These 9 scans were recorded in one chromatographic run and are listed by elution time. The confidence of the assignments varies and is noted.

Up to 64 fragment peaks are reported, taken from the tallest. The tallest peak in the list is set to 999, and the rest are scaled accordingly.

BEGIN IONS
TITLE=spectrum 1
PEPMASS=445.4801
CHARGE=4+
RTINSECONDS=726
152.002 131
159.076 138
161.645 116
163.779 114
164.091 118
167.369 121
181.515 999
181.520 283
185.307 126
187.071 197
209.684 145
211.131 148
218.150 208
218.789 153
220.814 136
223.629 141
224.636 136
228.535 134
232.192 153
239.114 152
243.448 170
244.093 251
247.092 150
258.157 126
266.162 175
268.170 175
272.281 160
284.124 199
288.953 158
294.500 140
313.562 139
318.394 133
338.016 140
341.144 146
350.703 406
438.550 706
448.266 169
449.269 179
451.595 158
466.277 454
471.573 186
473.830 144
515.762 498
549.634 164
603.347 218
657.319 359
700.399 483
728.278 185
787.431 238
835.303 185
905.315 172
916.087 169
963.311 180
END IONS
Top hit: KHTVPGEGDASPADKAAK
Confidence: good
Matched peaks:
  218.150 y2
  224.636 b4-H2O++
  244.093 internal-GEG
  266.162 b2
  284.124 internal-PGE
  341.144 internal-PGEG
  350.703 y7++
  438.550 y14+++
  448.266 b4-H2O
  466.277 b4
  471.573 y15+++
  515.762 y11++
  603.347 y6
  657.319 y14++
  700.399 y7
  787.431 y8

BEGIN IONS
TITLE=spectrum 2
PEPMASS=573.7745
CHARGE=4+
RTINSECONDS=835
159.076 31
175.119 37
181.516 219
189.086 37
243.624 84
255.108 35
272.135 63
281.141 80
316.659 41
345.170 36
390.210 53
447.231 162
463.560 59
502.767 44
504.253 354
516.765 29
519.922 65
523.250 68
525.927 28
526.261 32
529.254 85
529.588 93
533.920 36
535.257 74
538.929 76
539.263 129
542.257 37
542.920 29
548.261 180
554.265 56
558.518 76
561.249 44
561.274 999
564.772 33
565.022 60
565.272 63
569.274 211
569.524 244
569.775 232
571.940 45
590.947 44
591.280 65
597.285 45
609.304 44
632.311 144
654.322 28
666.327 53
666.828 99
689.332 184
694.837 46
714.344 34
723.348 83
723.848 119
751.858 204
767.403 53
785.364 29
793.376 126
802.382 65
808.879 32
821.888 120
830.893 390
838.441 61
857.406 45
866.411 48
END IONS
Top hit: TSLSHGALAGHNANGGGTGAGGGTNR
Confidence: firm
Matched peaks:
  159.076 internal-GT
  175.119 y1
  189.086 b2
  243.624 y5-H2O++
  272.135 y2-NH3
  281.141 y6++
  316.659 y7++
  345.170 y8++
  390.210 y3
  447.231 y4
  463.560 b15+++
  504.253 y5
  516.765 b11++
  526.261 b5
  535.257 b18+++
  554.265 b19+++
  561.274 y6
  565.272 b6-H2O
  569.274 precursor-H2O++++
  569.524 precursor-NH3++++
  569.775 precursor-NH3++++ 13C
  609.304 b13++
  632.311 y7
  654.322 b7
  666.327 b14++
  689.332 y8
  694.837 b15++
  714.344 b16-H2O++
  723.348 b16++
  723.848 b16++ 13C
  751.858 b17++
  767.403 b8
  793.376 b18-H2O++
  802.382 b18++
  821.888 b19-H2O++
  830.893 b19++
  838.441 b9
  857.406 b20-H2O++
  866.411 b20++

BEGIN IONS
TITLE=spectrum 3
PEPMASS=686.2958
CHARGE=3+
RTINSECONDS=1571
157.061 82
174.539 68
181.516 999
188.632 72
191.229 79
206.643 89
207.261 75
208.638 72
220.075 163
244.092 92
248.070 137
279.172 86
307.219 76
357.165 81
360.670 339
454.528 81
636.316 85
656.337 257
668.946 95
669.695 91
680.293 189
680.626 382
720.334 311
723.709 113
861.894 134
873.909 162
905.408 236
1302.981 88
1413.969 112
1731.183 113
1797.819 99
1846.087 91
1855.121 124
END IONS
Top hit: C[+57.0215]SSLM[+15.9949]RPDGSTEPM[+15.9949]TEAR
Confidence: tentative
Matched peaks:
  220.075 a2
  248.070 b2
  360.670 y6++
  656.337 y6-CH4SO
  680.293 precursor-H2O+++
  680.626 precursor-NH3+++
  720.334 y6
  861.894 y15++
  905.408 y16++

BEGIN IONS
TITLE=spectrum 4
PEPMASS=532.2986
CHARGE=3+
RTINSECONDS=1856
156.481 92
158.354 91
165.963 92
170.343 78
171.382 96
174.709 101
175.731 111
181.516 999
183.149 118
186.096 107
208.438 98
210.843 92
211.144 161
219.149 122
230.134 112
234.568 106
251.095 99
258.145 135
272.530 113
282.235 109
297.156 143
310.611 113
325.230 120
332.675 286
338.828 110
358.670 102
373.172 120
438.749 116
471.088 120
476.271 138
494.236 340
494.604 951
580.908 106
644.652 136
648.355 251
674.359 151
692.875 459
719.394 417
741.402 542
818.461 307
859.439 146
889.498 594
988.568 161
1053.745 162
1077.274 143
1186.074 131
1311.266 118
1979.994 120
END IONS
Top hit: LPSATHVAVATASLEK
Confidence: firm
Matched peaks:
  183.149 a2
  211.144 b2
  258.145 y2-H2O
  438.749 b9++
  476.271 y4
  494.236 internal-PSATH
  494.604 y15+++
  648.355 y6
  692.875 y14++
  719.394 y7
  741.402 y15++
  818.461 y8
  889.498 y9
  988.568 y10

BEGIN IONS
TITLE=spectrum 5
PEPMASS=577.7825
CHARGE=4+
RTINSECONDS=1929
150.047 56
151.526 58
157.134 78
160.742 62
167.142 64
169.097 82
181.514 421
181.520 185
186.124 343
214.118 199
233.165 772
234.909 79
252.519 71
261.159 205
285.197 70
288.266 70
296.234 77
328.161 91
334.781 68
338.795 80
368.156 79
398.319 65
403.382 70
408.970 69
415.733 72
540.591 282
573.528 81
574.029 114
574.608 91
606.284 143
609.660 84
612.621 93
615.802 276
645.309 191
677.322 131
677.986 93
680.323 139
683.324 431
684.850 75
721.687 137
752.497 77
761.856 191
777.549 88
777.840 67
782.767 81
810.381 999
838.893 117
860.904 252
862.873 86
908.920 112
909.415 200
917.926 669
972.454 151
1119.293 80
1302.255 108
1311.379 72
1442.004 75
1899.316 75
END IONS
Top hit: FINVNTPYEAHREEFNTAR
Confidence: good
Matched peaks:
  186.124 internal-NV-CO
  214.118 internal-NV
  233.165 a2
  261.159 b2
  328.161 internal-NVN
  540.591 y13+++
  573.528 precursor-NH3++++
  615.802 y10++
  645.309 y16+++
  680.323 y11++
  683.324 y17+++
  761.856 y12++
  810.381 y13++
  860.904 y14++
  908.920 y15-H2O++
  909.415 y15-NH3++
  917.926 y15++
  972.454 b16-H2O++

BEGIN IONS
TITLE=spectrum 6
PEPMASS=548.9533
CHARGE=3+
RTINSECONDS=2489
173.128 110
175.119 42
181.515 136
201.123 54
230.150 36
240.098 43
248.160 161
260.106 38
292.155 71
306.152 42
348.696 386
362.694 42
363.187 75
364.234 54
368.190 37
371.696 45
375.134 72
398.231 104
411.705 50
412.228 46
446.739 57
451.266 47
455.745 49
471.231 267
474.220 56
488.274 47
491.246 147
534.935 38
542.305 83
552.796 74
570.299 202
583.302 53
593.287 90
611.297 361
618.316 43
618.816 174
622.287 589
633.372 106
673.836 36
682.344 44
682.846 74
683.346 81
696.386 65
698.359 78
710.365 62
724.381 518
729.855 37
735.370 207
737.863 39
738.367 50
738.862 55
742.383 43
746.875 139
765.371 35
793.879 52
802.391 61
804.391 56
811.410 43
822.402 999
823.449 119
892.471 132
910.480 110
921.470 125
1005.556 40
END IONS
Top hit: IIHSC[+57.0215]IVSLMQDTK
Confidence: firm
Matched peaks:
  173.128 internal-SL-CO
  201.123 internal-SL
  230.150 y2-H2O
  248.160 y2
  260.106 internal-MQ
  306.152 b5++
  362.694 b6++
  363.187 y3
  364.234 b3
  368.190 y6++
  375.134 internal-MQD
  411.705 y7++
  412.228 b7++
  446.739 b8-H2O++
  451.266 b4
  455.745 b8++
  474.220 y4-NH3
  491.246 y4
  583.302 a5
  593.287 b5-H2O
  611.297 b5
  622.287 y5
  696.386 a6
  724.381 b6
  735.370 y6
  804.391 y7-H2O
  822.402 y7
  823.449 b7
  892.471 b8-H2O
  910.480 b8
  921.470 y8
  1005.556 b9-H2O

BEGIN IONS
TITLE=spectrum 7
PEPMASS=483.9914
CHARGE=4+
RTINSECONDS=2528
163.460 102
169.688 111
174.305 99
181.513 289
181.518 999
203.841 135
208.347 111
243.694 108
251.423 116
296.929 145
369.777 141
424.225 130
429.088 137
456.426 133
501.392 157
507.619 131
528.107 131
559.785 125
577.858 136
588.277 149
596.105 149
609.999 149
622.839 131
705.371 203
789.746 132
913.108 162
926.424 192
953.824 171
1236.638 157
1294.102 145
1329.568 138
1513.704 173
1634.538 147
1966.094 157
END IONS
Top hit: ESLEREAEAAAAEAAMKR
Confidence: tentative
Matched peaks:
  424.225 y8++
  559.785 y11++
  705.371 y6
  926.424 b8-H2O

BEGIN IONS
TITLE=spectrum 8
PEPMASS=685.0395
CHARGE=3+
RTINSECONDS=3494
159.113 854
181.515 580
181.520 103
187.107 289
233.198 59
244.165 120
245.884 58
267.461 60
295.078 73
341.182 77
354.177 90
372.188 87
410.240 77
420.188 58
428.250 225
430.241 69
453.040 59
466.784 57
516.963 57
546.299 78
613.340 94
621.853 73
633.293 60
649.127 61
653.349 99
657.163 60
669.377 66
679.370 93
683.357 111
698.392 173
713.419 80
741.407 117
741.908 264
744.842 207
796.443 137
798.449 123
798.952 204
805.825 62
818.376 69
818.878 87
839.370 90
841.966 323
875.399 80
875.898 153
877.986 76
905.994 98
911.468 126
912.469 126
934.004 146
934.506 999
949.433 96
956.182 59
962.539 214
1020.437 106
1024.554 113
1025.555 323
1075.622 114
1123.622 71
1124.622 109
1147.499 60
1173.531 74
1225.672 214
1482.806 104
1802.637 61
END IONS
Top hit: SVGGASLSGLTVLDLHNSGLR
Confidence: firm
Matched peaks:
  159.113 a2
  187.107 b2
  354.177 b5-H2O
  372.188 b5
  546.299 y5
  669.377 y12++
  679.370 precursor-NH3+++
  683.357 y6
  741.407 y14++
  796.443 y7
  911.468 y8
  912.469 b11-H2O
  934.004 y19++
  1024.554 y9
  1123.622 y10
  1124.622 b13-H2O

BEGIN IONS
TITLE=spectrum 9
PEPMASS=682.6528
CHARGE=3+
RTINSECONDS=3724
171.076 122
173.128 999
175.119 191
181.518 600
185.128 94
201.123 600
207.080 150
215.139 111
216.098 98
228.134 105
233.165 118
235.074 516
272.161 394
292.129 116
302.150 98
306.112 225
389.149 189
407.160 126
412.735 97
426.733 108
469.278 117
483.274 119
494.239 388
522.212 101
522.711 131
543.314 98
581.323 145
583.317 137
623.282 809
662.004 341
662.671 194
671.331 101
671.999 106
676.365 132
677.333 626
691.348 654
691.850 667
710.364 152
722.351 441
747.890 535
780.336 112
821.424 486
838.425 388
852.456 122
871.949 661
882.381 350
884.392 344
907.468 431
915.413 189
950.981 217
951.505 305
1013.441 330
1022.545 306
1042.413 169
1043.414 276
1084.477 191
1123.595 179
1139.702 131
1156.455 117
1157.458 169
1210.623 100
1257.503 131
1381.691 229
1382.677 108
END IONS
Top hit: TVALSGFLTNC[+57.0215]C[+57.0215]VESTMR
Confidence: firm
Matched peaks:
  173.128 a2
  175.119 y1
  201.123 b2
  272.161 b3
  292.129 internal-SGF
  389.149 internal-C[+57.0215]VE
  494.239 y4
  623.282 y5
  676.365 b7
  722.351 y6
  882.381 y7
  1042.413 y8
  1156.455 y9
  1257.503 y10

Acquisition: organism=Chlamydomonas reinhardtii. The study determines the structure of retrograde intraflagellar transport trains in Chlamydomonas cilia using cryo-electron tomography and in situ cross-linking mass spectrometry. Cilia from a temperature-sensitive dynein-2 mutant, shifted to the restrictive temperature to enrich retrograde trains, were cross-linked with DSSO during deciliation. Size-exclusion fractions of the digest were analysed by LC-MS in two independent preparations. Experimental condition: strain: CC-4422 (dhc1b-3, mt+); genotype: dhc1b-3 temperature-sensitive dynein-2 heavy chain mutant; material: cilia; treatment: 34 °C for 10 hours, in situ DSSO cross-linking; medium: Tris-acetate-phosphate (TAP); extract: DSSO cross-linked peptides, size exclusion chromatography fraction; fraction: SEC C4. Enzymatic digestion was performed using trypsin. Run on Orbitrap Eclipse.